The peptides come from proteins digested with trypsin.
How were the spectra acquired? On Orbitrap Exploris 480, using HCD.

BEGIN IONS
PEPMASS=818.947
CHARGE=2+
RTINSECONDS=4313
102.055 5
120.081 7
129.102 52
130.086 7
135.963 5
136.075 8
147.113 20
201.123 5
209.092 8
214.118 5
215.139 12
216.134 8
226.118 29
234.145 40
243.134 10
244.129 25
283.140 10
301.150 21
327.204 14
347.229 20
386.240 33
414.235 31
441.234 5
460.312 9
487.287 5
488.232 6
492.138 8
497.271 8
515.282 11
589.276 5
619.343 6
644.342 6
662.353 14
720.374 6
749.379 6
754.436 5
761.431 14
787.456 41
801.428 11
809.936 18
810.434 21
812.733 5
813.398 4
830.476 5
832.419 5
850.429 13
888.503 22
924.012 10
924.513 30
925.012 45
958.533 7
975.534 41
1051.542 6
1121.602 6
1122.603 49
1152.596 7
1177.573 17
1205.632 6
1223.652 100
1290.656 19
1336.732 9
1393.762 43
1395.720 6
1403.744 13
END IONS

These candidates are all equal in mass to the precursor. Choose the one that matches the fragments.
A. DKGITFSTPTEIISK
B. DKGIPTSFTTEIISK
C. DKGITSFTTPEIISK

Pick A, DKGITFSTPTEIISK.

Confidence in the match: very strong, 99%
Assigned peaks:
mz,ion
147.113,y(1)
234.145,y(2)
347.229,y(3)
460.312,y(4)
787.456,y(7)
888.503,y(8)
975.534,y(9)
1122.603,y(10)
1223.652,y(11)
1336.732,y(12)
1393.762,y(13)
761.431,y(14)^2
244.129,b(2)
301.150,b(3)
414.235,b(4)
515.282,b(5)
662.353,b(6)
749.379,b(7)
850.429,b(8)
1177.573,b(11)
1290.656,b(12)
1403.744,b(13)
129.102,y(1)-18
130.086,y(1)-17
1205.632,y(11)-18
226.118,b(2)-18
283.140,b(3)-18
497.271,b(5)-18
644.342,b(6)-18
832.419,b(8)-18
216.134,a(2)
386.240,a(4)
487.287,a(5)
809.936,p-18^2
810.434,p-17^2
201.123,int IS
215.139,int IT
243.134,int EI
441.234,int PTEI
102.055,Imm-E
120.081,Imm-F